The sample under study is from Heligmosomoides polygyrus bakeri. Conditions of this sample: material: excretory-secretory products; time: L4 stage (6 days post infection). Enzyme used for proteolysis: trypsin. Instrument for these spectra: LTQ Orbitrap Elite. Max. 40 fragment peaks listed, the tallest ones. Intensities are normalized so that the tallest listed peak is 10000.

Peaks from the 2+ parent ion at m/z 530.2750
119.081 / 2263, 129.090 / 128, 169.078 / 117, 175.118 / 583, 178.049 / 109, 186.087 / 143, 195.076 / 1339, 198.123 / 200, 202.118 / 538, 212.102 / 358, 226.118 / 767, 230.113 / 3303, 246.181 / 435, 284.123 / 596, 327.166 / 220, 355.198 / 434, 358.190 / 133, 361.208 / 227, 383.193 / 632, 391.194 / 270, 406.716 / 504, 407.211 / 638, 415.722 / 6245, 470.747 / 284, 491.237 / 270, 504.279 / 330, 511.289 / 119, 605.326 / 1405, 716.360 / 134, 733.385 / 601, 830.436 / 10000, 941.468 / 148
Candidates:
1. TQPQTLTDR	very high
Elemental formula: C43H74N14O17
Calculated mass: 1058.5356 Da
Precursor error: -0.2 ppm
Share of listed intensity explained: 80%
Observed mass: 1058.535 Da
Interpreted peaks: 175.118: y1 | 198.123: internal QP-CO | 202.118: a2 | 212.102: b2-H2O | 226.118: internal QP | 230.113: b2 | 327.166: b3 | 358.190: y6-H2O++ | 391.194: y3 | 406.716: y7-H2O++ | 407.211: y7-NH3++ | 415.722: y7++ | 470.747: y8-H2O++ | 504.279: y4 | 605.326: y5 | 716.360: y6-NH3 | 733.385: y6 | 830.436: y7 | 941.468: y8-NH3